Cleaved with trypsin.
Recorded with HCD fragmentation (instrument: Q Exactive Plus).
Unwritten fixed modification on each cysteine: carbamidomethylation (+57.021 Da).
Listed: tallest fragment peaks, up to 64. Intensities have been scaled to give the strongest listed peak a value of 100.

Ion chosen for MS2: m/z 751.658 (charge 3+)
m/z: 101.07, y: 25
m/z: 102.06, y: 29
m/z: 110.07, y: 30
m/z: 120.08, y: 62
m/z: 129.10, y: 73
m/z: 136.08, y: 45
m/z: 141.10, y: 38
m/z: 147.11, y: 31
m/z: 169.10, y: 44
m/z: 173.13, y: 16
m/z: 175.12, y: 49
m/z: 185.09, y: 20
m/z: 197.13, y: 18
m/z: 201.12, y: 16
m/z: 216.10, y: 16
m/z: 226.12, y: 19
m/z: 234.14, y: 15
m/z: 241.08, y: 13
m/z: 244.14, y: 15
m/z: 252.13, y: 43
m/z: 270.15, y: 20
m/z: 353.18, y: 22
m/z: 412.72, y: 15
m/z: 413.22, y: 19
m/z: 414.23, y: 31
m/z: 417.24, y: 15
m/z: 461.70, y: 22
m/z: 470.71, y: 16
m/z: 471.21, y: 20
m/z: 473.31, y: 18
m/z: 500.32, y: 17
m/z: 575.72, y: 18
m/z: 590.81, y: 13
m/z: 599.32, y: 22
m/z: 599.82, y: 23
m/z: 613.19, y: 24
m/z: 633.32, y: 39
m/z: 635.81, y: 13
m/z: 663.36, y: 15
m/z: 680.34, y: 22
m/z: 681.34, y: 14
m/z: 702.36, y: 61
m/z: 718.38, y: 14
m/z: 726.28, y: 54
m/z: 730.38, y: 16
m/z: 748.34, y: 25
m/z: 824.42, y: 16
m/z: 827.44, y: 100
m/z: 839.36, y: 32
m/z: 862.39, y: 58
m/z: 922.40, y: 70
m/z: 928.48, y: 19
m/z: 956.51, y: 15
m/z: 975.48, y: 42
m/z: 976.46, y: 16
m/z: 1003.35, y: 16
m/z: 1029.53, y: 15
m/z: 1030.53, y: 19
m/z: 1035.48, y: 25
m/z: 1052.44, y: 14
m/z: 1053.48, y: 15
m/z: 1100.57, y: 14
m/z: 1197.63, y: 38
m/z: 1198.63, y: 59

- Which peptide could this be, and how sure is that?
  - ANNLHS[Phospho]GDNFQLNDSEIER (0.99)

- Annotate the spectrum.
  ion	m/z
F immonium	120.08
y7	862.39
y1	175.12
y8	975.48
y5	633.32
H immonium	110.07
E immonium	102.06
Q immonium	101.07
y6	748.34
b4	413.22
b10²⁺	575.72
b9	1003.35
y3	417.24
b10-H3PO4	1052.44

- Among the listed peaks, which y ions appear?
  y1, y3, y5, y6, y7 and y8.